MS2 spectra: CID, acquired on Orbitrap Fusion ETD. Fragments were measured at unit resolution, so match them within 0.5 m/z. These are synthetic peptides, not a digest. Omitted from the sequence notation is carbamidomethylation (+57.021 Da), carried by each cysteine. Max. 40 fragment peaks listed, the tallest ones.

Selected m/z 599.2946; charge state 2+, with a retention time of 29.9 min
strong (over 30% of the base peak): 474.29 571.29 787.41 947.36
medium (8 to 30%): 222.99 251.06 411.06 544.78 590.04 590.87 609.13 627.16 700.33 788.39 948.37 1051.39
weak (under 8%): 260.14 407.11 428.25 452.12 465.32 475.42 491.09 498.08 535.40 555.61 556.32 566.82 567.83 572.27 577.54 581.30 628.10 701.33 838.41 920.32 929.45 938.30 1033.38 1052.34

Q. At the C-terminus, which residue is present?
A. K, that is, lysine.

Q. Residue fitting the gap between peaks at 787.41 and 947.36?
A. The difference is 159.95, which corresponds to cysteine (C) with carbamidomethylation, residue mass 160.03.

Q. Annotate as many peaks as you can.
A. 260.14 -> y2, 474.29 -> y4, 571.29 -> y5, 700.33 -> y6, 787.41 -> y7, 947.36 -> y8, 555.61 -> y9++, 251.06 -> b2, 411.06 -> b3, 498.08 -> b4, 627.16 -> b5, 938.30 -> b8, 1051.39 -> b9, 929.45 -> y8-H2O, 609.13 -> b5-H2O, 920.32 -> b8-H2O, 1033.38 -> b9-H2O, 222.99 -> a2, 590.04 -> parent-H2O++, 475.42 -> y4 iso1, 572.27 -> y5 iso1, 628.10 -> b5 iso1, 701.33 -> y6 iso1, 788.39 -> y7 iso1, 948.37 -> y8 iso1, 1052.34 -> b9 iso1

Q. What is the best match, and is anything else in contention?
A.
#1 SYCSEPTLLK (firm)

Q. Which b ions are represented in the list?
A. b2, b3, b4, b5, b8 and b9.

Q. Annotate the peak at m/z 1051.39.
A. m/z 1051.39 is assigned as b9, that is, the first 9 residues (SYCSEPTLL), charge 1+.

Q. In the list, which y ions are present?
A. y2, y4, y5, y6, y7, y8 and y9.